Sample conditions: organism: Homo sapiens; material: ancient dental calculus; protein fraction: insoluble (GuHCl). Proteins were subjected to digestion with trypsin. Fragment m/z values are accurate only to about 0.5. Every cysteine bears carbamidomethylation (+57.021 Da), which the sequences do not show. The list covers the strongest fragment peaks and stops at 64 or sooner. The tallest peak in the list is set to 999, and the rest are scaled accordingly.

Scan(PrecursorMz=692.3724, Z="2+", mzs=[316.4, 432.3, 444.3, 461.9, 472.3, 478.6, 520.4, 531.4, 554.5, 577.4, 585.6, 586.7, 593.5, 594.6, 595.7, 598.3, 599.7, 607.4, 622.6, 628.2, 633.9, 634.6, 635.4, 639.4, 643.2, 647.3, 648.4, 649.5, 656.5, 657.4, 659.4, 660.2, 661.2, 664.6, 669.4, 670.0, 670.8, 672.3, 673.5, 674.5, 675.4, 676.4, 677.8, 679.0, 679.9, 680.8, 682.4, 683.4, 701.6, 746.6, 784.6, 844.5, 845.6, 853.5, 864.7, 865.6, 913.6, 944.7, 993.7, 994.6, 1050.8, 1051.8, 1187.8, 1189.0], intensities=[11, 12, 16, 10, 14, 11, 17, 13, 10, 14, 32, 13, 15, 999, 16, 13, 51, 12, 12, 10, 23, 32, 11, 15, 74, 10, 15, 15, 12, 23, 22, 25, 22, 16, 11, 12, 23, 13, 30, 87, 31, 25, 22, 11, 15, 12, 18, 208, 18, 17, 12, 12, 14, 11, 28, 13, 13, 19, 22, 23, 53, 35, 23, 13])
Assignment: VPHGEYGIVTGVR - very high
PTMs: none | Theoretical neutral mass: 1382.7306 Da | Precursor mass error: -0.3 ppm | Explained intensity: 52% | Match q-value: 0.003 | Observed mass: 1382.730 Da | Stretches of unproven order: Y6-R13
Assigned peaks:
ion	m/z
y11-H2O²⁺	585.6
y11²⁺	594.6
y12²⁺	643.2
y8	864.7
y8 13C	865.6
y9	993.7
y10	1050.8
y10 13C	1051.8
y11	1187.8
y11 13C	1189.0